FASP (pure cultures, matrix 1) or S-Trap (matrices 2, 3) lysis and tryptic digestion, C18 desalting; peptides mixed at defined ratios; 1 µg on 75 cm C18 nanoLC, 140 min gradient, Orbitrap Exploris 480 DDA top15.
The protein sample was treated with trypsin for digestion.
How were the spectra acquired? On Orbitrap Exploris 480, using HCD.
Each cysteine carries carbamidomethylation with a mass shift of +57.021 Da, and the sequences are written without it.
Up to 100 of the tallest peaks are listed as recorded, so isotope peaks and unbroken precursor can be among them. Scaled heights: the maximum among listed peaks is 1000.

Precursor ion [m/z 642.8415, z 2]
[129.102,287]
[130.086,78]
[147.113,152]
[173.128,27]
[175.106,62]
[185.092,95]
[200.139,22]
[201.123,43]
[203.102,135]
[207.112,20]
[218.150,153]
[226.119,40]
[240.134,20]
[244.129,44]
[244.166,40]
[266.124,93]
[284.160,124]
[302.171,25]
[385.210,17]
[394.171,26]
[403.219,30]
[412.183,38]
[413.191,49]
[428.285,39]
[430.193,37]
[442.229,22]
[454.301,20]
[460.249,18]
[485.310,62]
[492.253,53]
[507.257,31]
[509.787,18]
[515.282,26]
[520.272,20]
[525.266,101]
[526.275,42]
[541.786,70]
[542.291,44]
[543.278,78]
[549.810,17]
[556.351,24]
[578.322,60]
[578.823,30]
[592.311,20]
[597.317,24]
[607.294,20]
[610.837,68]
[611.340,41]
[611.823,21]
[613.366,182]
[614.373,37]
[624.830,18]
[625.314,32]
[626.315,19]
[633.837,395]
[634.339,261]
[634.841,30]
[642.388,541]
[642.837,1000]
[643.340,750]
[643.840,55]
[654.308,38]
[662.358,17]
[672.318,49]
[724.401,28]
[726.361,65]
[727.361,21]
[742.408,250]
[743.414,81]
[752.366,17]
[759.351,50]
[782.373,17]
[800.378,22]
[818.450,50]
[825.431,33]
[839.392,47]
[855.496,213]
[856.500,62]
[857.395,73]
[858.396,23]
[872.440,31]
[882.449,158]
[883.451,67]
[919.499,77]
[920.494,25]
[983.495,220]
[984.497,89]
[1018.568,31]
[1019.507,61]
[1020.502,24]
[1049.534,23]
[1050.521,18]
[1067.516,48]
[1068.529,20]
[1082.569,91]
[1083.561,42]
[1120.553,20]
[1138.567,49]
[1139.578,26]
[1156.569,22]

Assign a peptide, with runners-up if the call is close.
EGDKLEGAGPLAK
Estimated probability: 99%

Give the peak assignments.
y_1 (147.113), y_2 (218.150), y_4 (428.285), y_5 (485.310), y_6 (556.351), y_7 (613.366), y_8 (742.408), y_9 (855.496), y_11^2 (549.810), y_12^2 (578.322), b_4 (430.193), b_5 (543.278), b_6 (672.318), b_8 (800.378), b_9 (857.395), b_12 (1138.567), y_1-H2O (129.102), y_1-NH3 (130.086), y_2-H2O (200.139), y_2-NH3 (201.123), y_8-H2O (724.401), b_4-H2O (412.183), b_5-H2O (525.266), b_6-H2O (654.308), b_8-H2O (782.373), b_9-H2O (839.392), b_11-H2O (1049.534), b_11-NH3 (1050.521), b_12-H2O (1120.553), a_5 (515.282), parent-H2O^2 (633.837), int AGP (226.119), int DK (244.129), y_12^2 iso1 (578.823), y_7 iso1 (614.373), parent-H2O^2 iso1 (634.339), parent-H2O^2 iso2 (634.841), y_8 iso1 (743.414), y_9 iso1 (856.500), b_9 iso1 (858.396), b_12 iso1 (1139.578)

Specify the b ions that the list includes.
b4, b5, b6, b8, b9 and b12.

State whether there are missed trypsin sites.
1, namely after K4.

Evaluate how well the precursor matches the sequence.
Calc. m/z 642.8433, error -2.9 ppm.

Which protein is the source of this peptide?
Aspartate--tRNA(Asp/Asn) ligase (aspS, Q1MIW0, Rhizobium johnstonii), residues 363 to 375 (shared; other genes: 1).